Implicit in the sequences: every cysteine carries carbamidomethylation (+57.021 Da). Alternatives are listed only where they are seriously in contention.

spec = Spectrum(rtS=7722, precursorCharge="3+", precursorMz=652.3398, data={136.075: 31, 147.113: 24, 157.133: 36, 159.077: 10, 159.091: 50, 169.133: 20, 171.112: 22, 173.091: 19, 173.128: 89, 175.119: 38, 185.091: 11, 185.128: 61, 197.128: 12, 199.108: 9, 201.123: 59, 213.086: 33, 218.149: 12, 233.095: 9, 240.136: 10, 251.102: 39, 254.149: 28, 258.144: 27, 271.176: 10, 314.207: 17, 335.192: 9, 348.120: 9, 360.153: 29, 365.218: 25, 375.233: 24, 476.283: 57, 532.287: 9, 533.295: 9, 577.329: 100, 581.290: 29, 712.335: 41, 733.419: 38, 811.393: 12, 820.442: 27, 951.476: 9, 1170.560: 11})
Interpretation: SLLASLAEPDFVMTDFAK
Posterior probability: 99%
Lower-ranked matches: none
Mods: none; Formula: C89H139N19O28S; Calculated mass: 1953.9758 Da; Precursor error: +11.1 ppm; Intensity explained: 32%; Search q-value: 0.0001; Protein: Ubiquitin-like modifier-activating enzyme 1 (UBA1, A0ABI7WAR7); Taxon: Felis catus
Marked peaks: 147.113 y(1) | 173.128 a(2) | 201.123 b(2) | 218.149 y(2) | 314.207 b(3) | 348.120 int(MTD) | 360.153 int(PDF) | 365.218 y(3) | 581.290 y(5) | 712.335 y(6) | 811.393 y(7) | 1170.560 y(10)

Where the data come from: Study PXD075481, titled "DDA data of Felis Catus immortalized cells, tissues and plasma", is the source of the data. Biological source: Felis catus. Conditions of this sample: material: brain tissue; health: healthy. Protease used: trypsin. Fragmentation by HCD; spectra measured on Q Exactive HF.